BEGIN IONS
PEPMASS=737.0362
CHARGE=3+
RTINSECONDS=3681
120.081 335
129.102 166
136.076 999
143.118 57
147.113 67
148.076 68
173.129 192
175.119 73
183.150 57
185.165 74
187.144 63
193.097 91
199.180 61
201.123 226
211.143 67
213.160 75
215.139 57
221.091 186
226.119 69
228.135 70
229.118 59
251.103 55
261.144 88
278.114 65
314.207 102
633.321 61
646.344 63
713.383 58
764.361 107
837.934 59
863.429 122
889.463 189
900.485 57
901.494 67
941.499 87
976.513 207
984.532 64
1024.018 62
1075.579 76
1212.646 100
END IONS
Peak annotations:
175.119	y1
633.321	y5
764.361	y6
863.429	y7
976.513	y8
1075.579	y9
1212.646	y10
837.934	y14^2
221.091	b2
278.114	b3
193.097	a2
173.129	internal-IS-CO
185.165	internal-VL-CO
201.123	internal-IS
213.160	internal-VL
228.135	internal-GLG
136.076	Imm-Y
First choice: YGGSGLGYLEHVLVMEEISR (prob. 99%)
Chemical formula: C98H153N25O31S; Mass error: -0.8 ppm; Matched intensity: 58%; Bond coverage: 10 of 19; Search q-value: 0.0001; From protein: Isovaleryl-CoA dehydrogenase, mitochondrial (Ivd, Q9JHI5); Residues: 99-118; Species: Mus musculus; Measured neutral mass: 2208.087 Da; Peptide ends: one end was not made by the enzyme

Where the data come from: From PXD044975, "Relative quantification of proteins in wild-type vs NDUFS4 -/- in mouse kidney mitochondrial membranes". The specimen is from Mus musculus. Recorded for this sample: material: kidney mitochondrial membranes; genotype: Ndufs4 knockout (-/-); health: Leigh syndrome model; time: age 4-5 weeks. The protease here was trypsin. Recorded with HCD fragmentation (instrument: Q Exactive HF).